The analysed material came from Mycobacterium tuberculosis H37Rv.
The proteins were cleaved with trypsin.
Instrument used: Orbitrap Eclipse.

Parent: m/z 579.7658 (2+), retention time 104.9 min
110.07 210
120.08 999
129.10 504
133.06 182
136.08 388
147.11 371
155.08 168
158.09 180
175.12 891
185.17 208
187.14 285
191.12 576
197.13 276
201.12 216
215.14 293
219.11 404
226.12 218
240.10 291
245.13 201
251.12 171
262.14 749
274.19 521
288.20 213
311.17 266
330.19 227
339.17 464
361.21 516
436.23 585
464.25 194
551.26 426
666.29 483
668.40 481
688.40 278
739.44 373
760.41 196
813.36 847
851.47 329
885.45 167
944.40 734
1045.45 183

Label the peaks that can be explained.
175.12 [y1 +R]; 436.23 [y4 +FGG]; 551.26 [y5 +D]; 666.29 [y6 +D]; 813.36 [y7 +F]; 944.40 [y8 +M]; 1045.45 [y9 +T]; 215.14 [b2 +LT]; 158.09 [y1-NH3]; 197.13 [b2-H2O]; 187.14 [a2]; 120.08 [immonium F]

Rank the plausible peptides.
LTMFDDFGGR - 99%

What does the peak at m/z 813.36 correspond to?
The signal at m/z 813.36 is annotated y7: the last 7 residues (FDDFGGR), charge 1+.

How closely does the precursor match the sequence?
Error -0.4 ppm vs. calculated m/z 579.7660.

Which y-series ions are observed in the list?
y1, y4, y5, y6, y7, y8 and y9.